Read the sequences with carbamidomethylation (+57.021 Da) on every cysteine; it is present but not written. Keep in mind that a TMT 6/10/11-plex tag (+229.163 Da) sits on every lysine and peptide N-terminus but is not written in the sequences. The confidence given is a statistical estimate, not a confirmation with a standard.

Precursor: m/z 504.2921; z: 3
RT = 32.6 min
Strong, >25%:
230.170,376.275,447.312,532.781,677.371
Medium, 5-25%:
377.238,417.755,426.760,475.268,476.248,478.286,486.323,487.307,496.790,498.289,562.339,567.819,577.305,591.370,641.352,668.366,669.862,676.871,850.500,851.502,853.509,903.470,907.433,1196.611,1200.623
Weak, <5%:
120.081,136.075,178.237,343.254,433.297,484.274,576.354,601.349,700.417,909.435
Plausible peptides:
1. FTISRDDAK	confident, 99%
PTMs: only the fixed ones
Calculated mass: 1509.8557 Da
Mass error: -0.8 ppm
Intensity explained: 60%
Bonds covered: 7 of 8
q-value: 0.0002
Order not fixed by the main ion series: S4-R5
Peak assignments: 120.081 Imm-F; 230.170 cleaved tag; 376.275 y1; 377.238 b1; 417.755 b5²⁺; 447.312 y2; 475.268 b6²⁺; 478.286 b2; 498.289 prec-H2O³⁺; 532.781 b7²⁺; 562.339 y3; 567.819 y8²⁺; 591.370 b3; 677.371 y4; 903.470 y6-NH3

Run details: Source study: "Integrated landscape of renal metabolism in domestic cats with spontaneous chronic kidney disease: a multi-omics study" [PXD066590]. This one is from Felis catus. Sample details: material: kidney medulla. enzyme=trypsin. The experiment used Orbitrap Fusion Lumos as its mass spectrometer.